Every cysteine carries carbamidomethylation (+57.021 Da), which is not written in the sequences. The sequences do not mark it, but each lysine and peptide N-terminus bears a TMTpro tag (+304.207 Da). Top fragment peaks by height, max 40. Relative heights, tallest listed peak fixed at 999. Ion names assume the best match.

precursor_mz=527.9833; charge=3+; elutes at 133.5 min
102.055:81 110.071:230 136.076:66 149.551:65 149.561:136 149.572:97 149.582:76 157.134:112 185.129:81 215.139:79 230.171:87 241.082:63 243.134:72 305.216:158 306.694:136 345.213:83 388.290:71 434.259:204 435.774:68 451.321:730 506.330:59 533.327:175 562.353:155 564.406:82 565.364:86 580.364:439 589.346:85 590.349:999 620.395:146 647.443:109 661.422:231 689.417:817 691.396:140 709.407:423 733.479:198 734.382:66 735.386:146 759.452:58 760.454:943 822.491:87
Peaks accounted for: 102.055 [imm. E], 157.134 [int. AL-CO], 185.129 [int. AL], 215.139 [int. LQ(deam)-CO], 243.134 [int. LQ(deam)], 305.216 [cleaved tag], 434.259 [b1], 451.321 [y1], 533.327 [b2], 562.353 [a3], 580.364 [y2], 590.349 [b3], 661.422 [a4], 689.417 [b4], 691.396 [y3-H2O], 709.407 [y3], 760.454 [b5], 822.491 [y4]
Peptide call: EVGVALQ(deam)EK
Confidence: high
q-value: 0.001
Protein: Aldo-keto reductase family 1 member B1 (Akr1b1, P45376)
Species: Mus musculus
Measured neutral mass: 1580.928 Da
Order not fixed by the main ion series: none

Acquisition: The material is from Mus musculus. Peptides were generated by digestion with trypsin. Mass spectrometer: Orbitrap Fusion. Fragmentation method: HCD.